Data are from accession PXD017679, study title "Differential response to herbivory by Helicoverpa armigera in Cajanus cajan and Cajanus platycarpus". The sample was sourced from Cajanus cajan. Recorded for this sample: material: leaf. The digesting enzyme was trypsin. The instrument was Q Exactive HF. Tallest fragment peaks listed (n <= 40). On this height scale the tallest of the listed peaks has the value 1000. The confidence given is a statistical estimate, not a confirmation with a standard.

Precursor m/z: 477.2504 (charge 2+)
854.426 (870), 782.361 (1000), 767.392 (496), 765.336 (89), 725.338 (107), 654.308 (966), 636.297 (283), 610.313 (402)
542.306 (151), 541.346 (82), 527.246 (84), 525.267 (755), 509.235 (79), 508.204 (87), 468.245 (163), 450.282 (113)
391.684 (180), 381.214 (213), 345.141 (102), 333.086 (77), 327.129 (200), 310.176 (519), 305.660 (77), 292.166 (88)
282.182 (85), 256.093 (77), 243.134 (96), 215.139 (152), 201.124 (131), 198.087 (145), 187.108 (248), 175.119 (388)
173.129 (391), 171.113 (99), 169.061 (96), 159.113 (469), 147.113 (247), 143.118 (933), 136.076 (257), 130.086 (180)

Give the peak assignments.
y(1)-NH3 130.086, Imm-Y 136.076, y(1) 147.113, a(2) 159.113, internal-SI-CO 173.129, b(2) 187.108, internal-SI 201.124, internal-IE-CO 215.139, internal-IE 243.134, b(3)-H2O 282.182, y(2)-H2O 292.166, y(2) 310.176, internal-EGSA 345.141, y(3) 381.214, y(4) 468.245, y(5) 525.267, y(6)-H2O 636.297, y(6) 654.308, y(7) 767.392, y(8) 854.426

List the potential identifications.
VSIEGSAYK
Estimated confidence: near certain
Next best: none found

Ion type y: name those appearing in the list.
y1, y2, y3, y4, y5, y6, y7 and y8.